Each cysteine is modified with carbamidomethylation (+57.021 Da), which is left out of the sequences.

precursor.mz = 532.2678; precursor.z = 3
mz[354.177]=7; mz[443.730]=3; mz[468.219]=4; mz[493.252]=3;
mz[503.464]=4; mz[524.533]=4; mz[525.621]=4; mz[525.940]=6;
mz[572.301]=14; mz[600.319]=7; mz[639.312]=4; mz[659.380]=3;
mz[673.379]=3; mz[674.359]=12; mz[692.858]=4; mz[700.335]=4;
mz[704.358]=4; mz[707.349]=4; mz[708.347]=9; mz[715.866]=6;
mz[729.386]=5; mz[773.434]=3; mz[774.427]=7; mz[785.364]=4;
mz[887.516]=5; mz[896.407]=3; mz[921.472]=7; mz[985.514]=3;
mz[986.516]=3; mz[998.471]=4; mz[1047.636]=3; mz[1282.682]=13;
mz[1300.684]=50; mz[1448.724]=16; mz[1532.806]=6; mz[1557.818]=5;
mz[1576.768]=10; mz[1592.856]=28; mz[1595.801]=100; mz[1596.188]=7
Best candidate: FM(+15.99)TK(+86.04)IYHPNVDK
Estimated probability: 35%
Marked peaks: b6++ (443.730), y8++ (493.252), y5 (572.301), y9++ (600.319), y11-NH3++ (715.866), y8 (985.514), y8 isotope (986.516), y10-H2O (1282.682), y10 (1300.684)

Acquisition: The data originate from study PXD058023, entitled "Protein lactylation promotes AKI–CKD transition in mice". Sample: Mus musculus. Conditions of this sample: material: kidney. Peptides were generated by digestion with trypsin. Data acquired on timsTOF Pro. Fragments with a clear isotope pattern were recalculated as singly charged ions.